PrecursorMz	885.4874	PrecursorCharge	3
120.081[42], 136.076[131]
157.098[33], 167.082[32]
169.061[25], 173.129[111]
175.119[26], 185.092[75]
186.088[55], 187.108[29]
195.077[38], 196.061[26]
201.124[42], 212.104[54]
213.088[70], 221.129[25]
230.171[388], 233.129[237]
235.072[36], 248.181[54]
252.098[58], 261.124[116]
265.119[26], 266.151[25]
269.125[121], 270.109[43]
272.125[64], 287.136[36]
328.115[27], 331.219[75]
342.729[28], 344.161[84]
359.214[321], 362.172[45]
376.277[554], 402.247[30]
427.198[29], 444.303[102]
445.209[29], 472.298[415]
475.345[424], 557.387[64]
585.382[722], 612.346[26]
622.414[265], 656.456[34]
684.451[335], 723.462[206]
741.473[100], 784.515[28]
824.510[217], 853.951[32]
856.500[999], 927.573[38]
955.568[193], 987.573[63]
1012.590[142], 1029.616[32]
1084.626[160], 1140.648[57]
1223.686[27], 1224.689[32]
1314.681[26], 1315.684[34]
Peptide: (tmt)-EILVGDVGQTVDDPYTTFVK(tmt)
Match probability: 0.99
Not ruled out: none close
PTMs: a TMT 6/10/11-plex tag on the N-terminus and a TMT 6/10/11-plex tag on K20 | Molecular formula: C115[13C]8H194N24[15N]2O38 | Mass error: +5.5 ppm | Intensity explained: 91% | Bonds covered: 17 of 19 | Organism: Mus musculus
Assignments: 120.08 = immonium F; 136.08 = immonium Y; 157.10 = int VG; 173.13 = int TV-CO; 185.09 = int DP-CO; 186.09 = int GQ; 201.12 = int TV; 213.09 = int DP; 230.17 = whole tag; 233.13 = int PY-CO; 261.12 = int PY; 265.12 = int YT; 269.13 = int GQT-H2O; 272.13 = int VGD; 287.14 = int GQT; 328.12 = int DDP; 331.22 = a1; 344.16 = int PYT-H2O; 359.21 = b1; 362.17 = int PYT; 376.28 = y1; 444.30 = a2; 472.30 = b2; 475.35 = y2; 557.39 = a3; 585.38 = b3; 622.41 = y3; 656.46 = a4; 684.45 = b4; 723.46 = y4; 741.47 = b5; 824.51 = y5; 856.50 = b6; 927.57 = a7; 955.57 = b7; 987.57 = y6; 1012.59 = b8; 1084.63 = y7; 1140.65 = b9; 1223.69 = b10-H2O; 1224.69 = b10-H2O iso1; 1314.68 = y9; 1315.68 = y9 iso1

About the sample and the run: Species sampled: Mus musculus. Triton X-100 insoluble spinal cord fraction, EasyPep trypsin/Lys-C digestion, TMT labelling, pooled, high-pH reversed-phase fractionation into 8 fractions, 135 min nanoLC gradient, Orbitrap Fusion Lumos, MS2 at 50k resolution. Recorded for this sample: material: spinal cord, Triton X-100 insoluble fraction; extract: 0.5% Triton X-100 insoluble fraction. Protease used: trypsin. The data come from Orbitrap Fusion Lumos.